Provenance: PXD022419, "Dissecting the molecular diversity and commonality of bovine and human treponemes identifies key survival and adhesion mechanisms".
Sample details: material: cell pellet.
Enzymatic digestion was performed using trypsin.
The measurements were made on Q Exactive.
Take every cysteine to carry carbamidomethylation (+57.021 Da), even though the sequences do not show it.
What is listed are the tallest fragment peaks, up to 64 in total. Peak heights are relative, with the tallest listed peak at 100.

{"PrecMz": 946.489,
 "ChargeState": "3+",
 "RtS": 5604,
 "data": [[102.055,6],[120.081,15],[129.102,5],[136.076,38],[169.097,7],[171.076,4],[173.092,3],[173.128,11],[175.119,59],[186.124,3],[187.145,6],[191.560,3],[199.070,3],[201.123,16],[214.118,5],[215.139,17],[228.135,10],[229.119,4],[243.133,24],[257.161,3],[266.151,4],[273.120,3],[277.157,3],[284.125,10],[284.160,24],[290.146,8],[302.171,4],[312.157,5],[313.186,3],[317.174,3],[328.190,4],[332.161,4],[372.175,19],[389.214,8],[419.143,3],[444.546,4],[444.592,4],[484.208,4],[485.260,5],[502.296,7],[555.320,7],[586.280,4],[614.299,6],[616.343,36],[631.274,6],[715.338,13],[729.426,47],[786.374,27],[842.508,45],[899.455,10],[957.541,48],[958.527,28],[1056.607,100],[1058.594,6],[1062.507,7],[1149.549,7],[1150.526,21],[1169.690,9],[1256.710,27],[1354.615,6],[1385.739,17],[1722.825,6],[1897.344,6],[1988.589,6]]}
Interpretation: LSTLSSEDYTAAGGVESIVDILNLVDR, confident
PTMs: none; Calculated monoisotopic mass: 2836.4342 Da; Matched intensity: 64%; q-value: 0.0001; Observed mass: 2836.445 Da
Ions assigned: [(1056.607, "y9"), (175.119, "y1"), (957.541, "y8"), (729.426, "y6"), (842.508, "y7"), (136.076, "immonium Y"), (616.343, "y5"), (1256.710, "y11"), (284.160, "b3-H2O"), (1150.526, "b11-H2O"), (215.139, "internal TL"), (201.123, "b2"), (173.128, "a2"), (228.135, "internal LN"), (1169.690, "y10"), (290.146, "y2"), (389.214, "y3"), (187.145, "internal TL-CO"), (102.055, "immonium E"), (214.118, "internal GGV"), (229.119, "internal VE"), (302.171, "b3"), (173.092, "internal TA"), (273.120, "y2-NH3"), (419.143, "internal SSED")]
Looks chimeric with: LEEIPGEEAFPAYLESYIATFYER/3 at m/z 946.46, with b2 243.133, b3 372.175, b4 485.260, y5 715.338, y6 786.374, y7 899.455, y9 1149.549